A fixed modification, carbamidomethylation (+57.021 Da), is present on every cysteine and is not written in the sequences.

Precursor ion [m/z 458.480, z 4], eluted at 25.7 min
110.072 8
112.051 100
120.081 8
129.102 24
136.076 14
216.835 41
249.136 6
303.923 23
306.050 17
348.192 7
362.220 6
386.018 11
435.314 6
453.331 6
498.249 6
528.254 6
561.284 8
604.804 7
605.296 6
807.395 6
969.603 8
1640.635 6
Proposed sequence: KHIEDSGEKPNTFSNK
Reliability: 90%
Modified residues: none; Molecular formula: C78H123N23O28; Calculated monoisotopic mass: 1829.8908 Da; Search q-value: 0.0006; From protein: Secretogranin-1 (Chgb, P16014); Observed mass: 1829.891 Da
Annotated peaks:
110.072 8 immonium H
112.051 100 unknown
120.081 8 immonium F
129.102 24 y1-H2O
136.076 14 unknown
216.835 41 unknown
249.136 6 b2-NH3
303.923 23 unknown
306.050 17 unknown
348.192 7 y3
362.220 6 b3-NH3
386.018 11 unknown
435.314 6 unknown
453.331 6 unknown
498.249 6 unknown
528.254 6 unknown
561.284 8 b10^2
604.804 7 y11^2
605.296 6 b5-H2O
807.395 6 y7
969.603 8 unknown
1640.635 6 unknown

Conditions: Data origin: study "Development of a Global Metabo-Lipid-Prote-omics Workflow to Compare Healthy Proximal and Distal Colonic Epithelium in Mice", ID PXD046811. The sample was prepared from Mus musculus. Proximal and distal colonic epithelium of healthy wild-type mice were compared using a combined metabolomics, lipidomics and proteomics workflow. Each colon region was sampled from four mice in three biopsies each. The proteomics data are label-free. Conditions of this sample: genotype: wild type; health: healthy. Proteins were subjected to digestion with trypsin. The peptide ions were fragmented by HCD; the mass spectrometer was Q Exactive HF-X.